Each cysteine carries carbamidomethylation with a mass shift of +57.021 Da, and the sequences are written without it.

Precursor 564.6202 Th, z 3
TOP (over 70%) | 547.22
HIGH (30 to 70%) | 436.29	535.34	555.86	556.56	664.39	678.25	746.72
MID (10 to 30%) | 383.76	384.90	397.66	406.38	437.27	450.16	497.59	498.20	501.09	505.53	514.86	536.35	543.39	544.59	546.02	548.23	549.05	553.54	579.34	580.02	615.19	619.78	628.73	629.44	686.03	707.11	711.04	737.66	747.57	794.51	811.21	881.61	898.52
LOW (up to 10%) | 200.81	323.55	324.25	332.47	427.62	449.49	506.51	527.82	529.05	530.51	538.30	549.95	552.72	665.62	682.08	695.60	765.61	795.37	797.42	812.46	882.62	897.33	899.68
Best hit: SLETHLLSFEVNM[Oxidation]R
Estimated confidence: 0.99
Modifications: oxidation on M13 | Chemical formula: C73H118N20O24S | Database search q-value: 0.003 | Measured neutral mass: 1690.839 Da | Peptide ends: one end was not made by the enzyme | Order not shown by the fragments: S1-L2, T4-L7, M13-R14
Peaks accounted for: y6++ at 406.38, y3+ at 436.29, y3+ isotope at 437.27, b9++ at 514.86, y4+ at 535.34, y4+ isotope at 536.35, b10++ at 579.34, y5+ at 664.39, y11++ at 682.08, b12++ at 686.03, y12++ at 746.72, b7+ at 794.51, b7+ isotope at 795.37, b8+ at 881.61, b8+ isotope at 882.62, y7+ at 898.52, y7+ isotope at 899.68

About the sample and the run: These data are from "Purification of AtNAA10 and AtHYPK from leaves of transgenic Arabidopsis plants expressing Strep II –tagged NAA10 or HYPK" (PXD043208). Sample: Arabidopsis thaliana. Leaf proteins extracted in Tris buffer, Strep-Tactin XT affinity purification, biotin elution, SDS-PAGE whole-lane in-gel trypsin digestion; nanoLC C18 60 min gradient, Q Exactive HF data-dependent MS/MS, Proteome Discoverer Sequest HT. Sample details: material: leaf; time: 6 weeks after germination; medium: soil, short-day; extract: Strep-Tactin XT affinity pull-down eluate. Protein cleavage by trypsin. Tandem mass spectra were obtained on Q Exactive HF by means of CID fragmentation. The fragment scans are low resolution (about ±0.5 m/z).